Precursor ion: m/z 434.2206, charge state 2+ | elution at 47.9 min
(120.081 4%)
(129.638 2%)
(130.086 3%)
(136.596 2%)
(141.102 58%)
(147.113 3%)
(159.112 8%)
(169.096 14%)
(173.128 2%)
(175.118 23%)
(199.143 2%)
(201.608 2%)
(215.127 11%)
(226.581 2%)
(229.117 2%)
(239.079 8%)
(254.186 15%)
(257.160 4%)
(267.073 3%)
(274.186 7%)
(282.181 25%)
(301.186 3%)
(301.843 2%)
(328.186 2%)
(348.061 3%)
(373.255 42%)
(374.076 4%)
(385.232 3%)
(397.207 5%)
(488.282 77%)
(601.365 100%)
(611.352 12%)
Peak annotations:
* 169.096 = b2-H3PO4
* 175.118 = y1
* 199.143 = VV internal
* 229.117 = LD internal
* 239.079 = a2
* 257.160 = y2-NH3
* 267.073 = b2
* 274.186 = y2
* 282.181 = b3-H3PO4
* 301.186 = y5++
* 328.186 = VLD internal
* 373.255 = y3
* 385.232 = precursor-H3PO4++
* 397.207 = b4-H3PO4
* 488.282 = y4
* 601.365 = y5
Best hit: S(ph)VLDVVR 99%
PTMs: phosphorylation on S1; Elemental formula: C34H63N10O14P; Precursor error: +0.4 ppm; Share of listed intensity explained: 71%; Bond coverage: 5 of 6; Termini: one end was not made by the enzyme

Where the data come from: Organism of origin: Homo sapiens. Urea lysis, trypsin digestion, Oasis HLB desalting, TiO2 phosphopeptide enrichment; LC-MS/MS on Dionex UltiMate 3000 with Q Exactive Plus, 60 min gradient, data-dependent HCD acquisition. Cleaved with trypsin. Instrument: Q Exactive Plus.